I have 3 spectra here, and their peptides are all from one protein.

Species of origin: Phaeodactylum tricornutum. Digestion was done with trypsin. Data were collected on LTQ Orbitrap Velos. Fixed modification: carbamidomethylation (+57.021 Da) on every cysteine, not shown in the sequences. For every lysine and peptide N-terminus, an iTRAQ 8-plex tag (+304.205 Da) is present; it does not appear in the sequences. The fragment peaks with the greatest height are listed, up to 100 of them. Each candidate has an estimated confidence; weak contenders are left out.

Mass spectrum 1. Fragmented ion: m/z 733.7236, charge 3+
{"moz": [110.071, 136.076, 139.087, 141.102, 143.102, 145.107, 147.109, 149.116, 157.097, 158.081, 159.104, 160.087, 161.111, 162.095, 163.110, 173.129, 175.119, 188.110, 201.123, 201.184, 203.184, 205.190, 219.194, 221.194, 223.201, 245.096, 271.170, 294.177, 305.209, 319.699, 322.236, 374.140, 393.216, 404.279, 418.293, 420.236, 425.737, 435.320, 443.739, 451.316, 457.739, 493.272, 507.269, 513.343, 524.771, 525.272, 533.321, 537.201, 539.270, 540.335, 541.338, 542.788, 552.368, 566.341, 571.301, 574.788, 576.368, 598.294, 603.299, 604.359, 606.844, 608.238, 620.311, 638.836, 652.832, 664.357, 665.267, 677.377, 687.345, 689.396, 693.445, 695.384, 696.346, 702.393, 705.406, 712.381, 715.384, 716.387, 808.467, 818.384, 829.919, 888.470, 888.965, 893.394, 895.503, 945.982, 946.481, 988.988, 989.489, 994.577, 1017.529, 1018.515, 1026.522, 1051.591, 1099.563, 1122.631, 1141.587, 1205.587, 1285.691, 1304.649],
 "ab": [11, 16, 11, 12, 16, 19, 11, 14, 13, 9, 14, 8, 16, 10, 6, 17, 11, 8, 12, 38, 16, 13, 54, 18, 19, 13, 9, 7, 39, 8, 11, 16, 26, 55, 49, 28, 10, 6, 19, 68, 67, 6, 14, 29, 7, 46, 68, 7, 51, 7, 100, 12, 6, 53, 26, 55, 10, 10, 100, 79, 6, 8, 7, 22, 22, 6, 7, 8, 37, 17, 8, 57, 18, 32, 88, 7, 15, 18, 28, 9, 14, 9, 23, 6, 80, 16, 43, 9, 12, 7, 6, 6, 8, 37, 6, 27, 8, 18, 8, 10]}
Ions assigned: {"b8++": 603.299, "b2": 541.338, "y5": 895.503, "y1": 451.316, "b5++": 457.739, "y3": 695.384, "b7++": 574.788, "b1": 404.279, "y2": 566.341, "b6++": 539.270, "whole tag": 305.209, "b10-H2O++": 687.345, "y7": 1051.591, "a2": 513.343, "y4": 808.467, "y8": 1122.631, "b4++": 393.216, "b9++": 652.832, "b10++": 696.346, "b8": 1205.587, "int. SL-CO": 173.129, "Y immonium": 136.076, "int. PM[Oxidation]E": 374.140, "y12++": 829.919, "int. PM[Oxidation]": 245.096, "int. GV": 157.097, "int. SL": 201.123, "H immonium": 110.071, "b9": 1304.649, "b2++": 271.170, "b3++": 319.699, "b8-CH4SO": 1141.587, "y9": 1285.691, "y3-H2O": 677.377, "int. PM[Oxidation]EYA": 608.238, "int. PM[Oxidation]EY": 537.201, "y6": 994.577}
ID: VHPM[Oxidation]EYAGVSLEDK
How sure: near certain
Next best: none

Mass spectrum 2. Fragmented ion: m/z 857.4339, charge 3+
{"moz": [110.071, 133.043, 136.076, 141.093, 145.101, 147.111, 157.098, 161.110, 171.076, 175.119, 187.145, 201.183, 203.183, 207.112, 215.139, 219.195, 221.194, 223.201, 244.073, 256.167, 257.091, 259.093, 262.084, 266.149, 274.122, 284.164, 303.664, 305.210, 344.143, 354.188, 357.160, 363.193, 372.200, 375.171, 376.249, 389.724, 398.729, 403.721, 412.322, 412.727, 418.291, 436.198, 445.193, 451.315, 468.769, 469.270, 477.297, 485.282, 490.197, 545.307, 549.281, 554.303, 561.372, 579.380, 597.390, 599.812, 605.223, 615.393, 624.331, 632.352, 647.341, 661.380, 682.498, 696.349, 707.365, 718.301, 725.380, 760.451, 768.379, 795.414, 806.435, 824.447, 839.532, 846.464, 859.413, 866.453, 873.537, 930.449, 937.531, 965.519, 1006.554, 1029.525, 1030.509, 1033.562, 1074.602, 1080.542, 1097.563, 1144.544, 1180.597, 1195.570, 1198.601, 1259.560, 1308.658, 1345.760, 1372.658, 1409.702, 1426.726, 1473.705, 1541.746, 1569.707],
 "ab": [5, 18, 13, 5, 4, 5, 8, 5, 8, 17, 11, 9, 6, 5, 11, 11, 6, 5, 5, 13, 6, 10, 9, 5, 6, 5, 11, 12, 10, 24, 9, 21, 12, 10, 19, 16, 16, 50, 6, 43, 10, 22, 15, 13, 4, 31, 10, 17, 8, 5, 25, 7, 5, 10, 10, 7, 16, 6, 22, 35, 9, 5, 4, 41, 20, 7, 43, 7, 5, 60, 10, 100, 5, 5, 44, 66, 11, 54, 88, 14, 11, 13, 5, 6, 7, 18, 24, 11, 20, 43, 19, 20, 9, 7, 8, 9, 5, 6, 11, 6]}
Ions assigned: {"b5": 824.447, "b6": 937.531, "y7-CH4SO": 866.453, "y6-CH4SO": 795.414, "y7": 930.449, "y6": 859.413, "b4": 725.380, "y10-CH4SO": 1195.570, "y5": 696.349, "y5-CH4SO": 632.352, "y4": 549.281, "b7": 1097.563, "y3": 436.198, "b3": 624.331, "y10": 1259.560, "b8-H2O": 1180.597, "b4-H2O": 707.365, "b1": 376.249, "b8": 1198.601, "y9-CH4SO": 1080.542, "C(cam) immonium": 133.043, "y1": 175.119, "y4-CH4SO": 485.282, "int. TLDD": 445.193, "y8-CH4SO": 965.519, "Y immonium": 136.076, "y8": 1029.525, "whole tag": 305.210, "y3-CH4SO": 372.200, "int. TL-CO": 187.145, "int. TL": 215.139, "b11": 1541.746, "y9": 1144.544, "b6-CH4SO": 873.537, "int. LDD": 344.143, "b5-H2O": 806.435, "b2": 477.297, "int. LCT": 375.171, "int. LCT-H2O": 357.160, "y11-CH4SO": 1308.658, "y12-CH4SO": 1409.702, "int. CT": 262.084, "int. CTLD": 490.197, "y11": 1372.658, "b5-CH4SO": 760.451, "int. LC": 274.122, "b7-CH4SO": 1033.562, "y12": 1473.705, "b4-CH4SO": 661.380, "b10": 1426.726, "int. CT-H2O": 244.073}
ID: ATM[Oxidation]TVLCTLDDVAYFLNM[Oxidation]R
How sure: very likely
Next best: none

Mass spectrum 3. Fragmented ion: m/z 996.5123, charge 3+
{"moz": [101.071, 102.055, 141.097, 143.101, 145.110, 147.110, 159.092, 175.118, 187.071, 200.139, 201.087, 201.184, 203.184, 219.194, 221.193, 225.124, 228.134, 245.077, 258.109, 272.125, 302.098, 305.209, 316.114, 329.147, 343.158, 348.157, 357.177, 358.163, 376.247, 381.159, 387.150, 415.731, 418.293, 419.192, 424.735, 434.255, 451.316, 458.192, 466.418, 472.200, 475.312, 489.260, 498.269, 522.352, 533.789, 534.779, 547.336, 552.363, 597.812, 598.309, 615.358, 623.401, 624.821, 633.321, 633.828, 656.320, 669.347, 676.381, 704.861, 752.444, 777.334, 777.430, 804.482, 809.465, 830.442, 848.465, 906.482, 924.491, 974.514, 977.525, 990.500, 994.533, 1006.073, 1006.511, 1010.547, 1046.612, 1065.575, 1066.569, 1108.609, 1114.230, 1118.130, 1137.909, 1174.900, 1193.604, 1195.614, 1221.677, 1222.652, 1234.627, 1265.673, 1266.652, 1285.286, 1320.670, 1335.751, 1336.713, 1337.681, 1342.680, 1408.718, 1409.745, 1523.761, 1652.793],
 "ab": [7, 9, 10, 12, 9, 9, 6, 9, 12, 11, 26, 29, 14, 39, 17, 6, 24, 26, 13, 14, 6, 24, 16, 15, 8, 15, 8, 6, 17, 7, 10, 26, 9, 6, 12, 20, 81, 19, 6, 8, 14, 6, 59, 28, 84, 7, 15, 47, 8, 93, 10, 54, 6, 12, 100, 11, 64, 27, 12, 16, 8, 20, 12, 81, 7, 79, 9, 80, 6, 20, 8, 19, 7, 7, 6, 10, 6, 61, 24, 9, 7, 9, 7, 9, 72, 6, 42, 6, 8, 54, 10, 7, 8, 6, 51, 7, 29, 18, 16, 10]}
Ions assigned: {"y1": 451.316, "y5": 809.465, "y6": 924.491, "b5": 848.465, "b8": 1195.614, "b7": 1066.569, "y7++": 498.269, "b9": 1266.652, "y3": 623.401, "b10": 1337.681, "y2": 552.363, "y9": 1222.652, "b11": 1408.718, "b3": 676.381, "int. DE": 245.077, "int. AE": 201.087, "int. LN": 228.134, "y8": 1108.609, "b6-H2O": 977.525, "b1": 434.255, "b4": 777.430, "b12": 1523.761, "int. ADE": 316.114, "y4": 752.444, "int. FAE": 348.157, "int. AAAD": 329.147, "b2": 547.336, "int. AEA": 272.125, "int. AAD": 258.109, "int. AD": 187.071, "int. LN-CO": 200.139, "b13": 1652.793, "int. AADE": 387.150, "y6-H2O": 906.482, "E immonium": 102.055, "int. ELN": 357.177, "y10": 1335.751, "int. AEAA": 343.158, "parent-H2O+++": 990.500, "int. DELN": 472.200, "int. AFAE": 419.192, "int. DEL": 358.163, "int. DGE": 302.098, "y7-H2O++": 489.260}
ID: ELETAFAEAAADELNIADGEATK
How sure: near certain
Next best: none

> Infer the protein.
Xaa-Pro aminopeptidase (PHATRDRAFT_11174, B7FVG8).

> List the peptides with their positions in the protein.
ELETAFAEAAADELNIADGEATK (120-142), VHPMEYAGVSLEDK (171-184), ATMTVLCTLDDVAYFLNMR (197-215).

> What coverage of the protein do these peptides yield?
The peptides cover 56 of the 627 residues, i.e. 9%.